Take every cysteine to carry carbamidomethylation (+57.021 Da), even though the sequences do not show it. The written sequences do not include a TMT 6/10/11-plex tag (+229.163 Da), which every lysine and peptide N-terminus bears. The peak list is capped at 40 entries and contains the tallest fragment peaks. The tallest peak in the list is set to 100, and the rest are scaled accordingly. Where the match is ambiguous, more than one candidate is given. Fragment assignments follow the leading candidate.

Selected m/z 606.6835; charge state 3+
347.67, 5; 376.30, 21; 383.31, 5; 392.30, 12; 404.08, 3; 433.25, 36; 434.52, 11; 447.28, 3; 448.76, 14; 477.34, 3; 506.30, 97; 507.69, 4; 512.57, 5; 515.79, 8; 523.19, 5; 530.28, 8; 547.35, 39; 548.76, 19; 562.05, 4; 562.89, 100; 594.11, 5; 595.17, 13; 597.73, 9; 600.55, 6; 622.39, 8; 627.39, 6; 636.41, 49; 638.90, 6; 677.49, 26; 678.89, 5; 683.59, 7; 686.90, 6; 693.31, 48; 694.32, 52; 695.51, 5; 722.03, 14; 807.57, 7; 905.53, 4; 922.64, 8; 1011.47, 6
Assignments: 376.30 y1, 392.30 b5++, 433.25 y2, 448.76 b6++, 506.30 b7++, 530.28 y3-NH3, 547.35 y3, 562.89 b8++, 627.39 b9-H2O++, 636.41 b9++, 677.49 y4-NH3, 693.31 b10++, 694.32 y4, 695.51 y4 isotope, 722.03 b11++, 807.57 y5, 905.53 y6-NH3, 922.64 y6, 1011.47 b7
What it could be:
- MHITAIDIFNGK (prob. 99%)
Mods: only the fixed ones
Elemental formula: C77[13C]8H138N18[15N]2O21S
Theoretical neutral mass: 1817.0275 Da
Precursor error: +0.6 ppm
Matched intensity: 80%
Bond coverage: 7 of 11
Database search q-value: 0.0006

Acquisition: The specimen is from Paratrimastix pyriformis. Experimental condition: material: cells; tmt channels: differential centrifugation subcellular fractions (LOPIT). The protease used was trypsin. The measurements used Orbitrap Fusion as the mass spectrometer and CID for fragmentation. Expect fragment mass errors of up to 0.5 m/z.